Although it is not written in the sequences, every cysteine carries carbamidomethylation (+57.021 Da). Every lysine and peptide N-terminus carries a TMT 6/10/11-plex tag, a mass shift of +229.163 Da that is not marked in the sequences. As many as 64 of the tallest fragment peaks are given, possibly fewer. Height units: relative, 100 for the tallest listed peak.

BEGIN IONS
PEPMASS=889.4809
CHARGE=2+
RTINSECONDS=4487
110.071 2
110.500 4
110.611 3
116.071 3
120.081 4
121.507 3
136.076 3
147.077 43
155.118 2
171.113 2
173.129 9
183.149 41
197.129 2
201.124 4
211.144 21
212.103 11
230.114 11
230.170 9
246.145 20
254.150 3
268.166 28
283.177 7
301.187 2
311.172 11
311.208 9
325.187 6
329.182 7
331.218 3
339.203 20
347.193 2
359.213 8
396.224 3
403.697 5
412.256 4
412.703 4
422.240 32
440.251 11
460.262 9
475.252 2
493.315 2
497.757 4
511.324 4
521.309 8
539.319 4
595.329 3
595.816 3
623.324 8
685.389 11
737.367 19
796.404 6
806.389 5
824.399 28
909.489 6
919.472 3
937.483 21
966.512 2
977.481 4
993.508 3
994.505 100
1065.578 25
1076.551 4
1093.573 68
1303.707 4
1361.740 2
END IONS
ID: ETYNSLGVPIGATVQ
Probability correct: 99%
Mods: only the fixed ones
Molecular formula: C76[13C]4H129N18[15N]O26
Calculated mass: 1776.9461 Da
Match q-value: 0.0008
Taxon: Synechococcus sp.
Observed mass: 1776.947 Da
Cleavage: one end was not made by the enzyme
Order taken from the database: P9-I10, G11-A12
Peak annotations: 136.076 -> Imm-Y; 147.077 -> y1; 171.113 -> internal-LG; 173.129 -> internal-SL-CO; 183.149 -> internal-PI-CO; 197.129 -> internal-VP; 201.124 -> internal-SL; 211.144 -> internal-PI; 212.103 -> internal-GAT-H2O; 230.114 -> internal-GAT; 230.170 -> tag ion; 246.145 -> y2; 254.150 -> internal-GVP; 268.166 -> internal-PIG; 329.182 -> y3-H2O; 331.218 -> a1; 339.203 -> internal-PIGA; 347.193 -> y3; 359.213 -> b1; 440.251 -> internal-PIGAT; 460.262 -> b2; 475.252 -> y5; 539.319 -> internal-PIGATV; 595.329 -> a3; 623.324 -> b3; 685.389 -> y7; 737.367 -> b4; 796.404 -> a5; 806.389 -> b5-H2O; 824.399 -> b5; 909.489 -> a6; 919.472 -> b6-H2O; 937.483 -> b6; 966.512 -> a7; 977.481 -> b7-NH3; 994.505 -> b7; 1065.578 -> a8; 1076.551 -> b8-NH3; 1093.573 -> b8; 1303.707 -> b10

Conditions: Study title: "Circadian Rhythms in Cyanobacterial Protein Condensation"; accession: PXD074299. Organism(s): Synechococcus elongatus PCC 7942 = FACHB-805. Experimental condition: strain: PCC 7942; time: dawn; extract: insoluble pellet fraction. Cleavage enzyme: trypsin. The peptide ions were fragmented by HCD; the mass spectrometer was Orbitrap Fusion Lumos.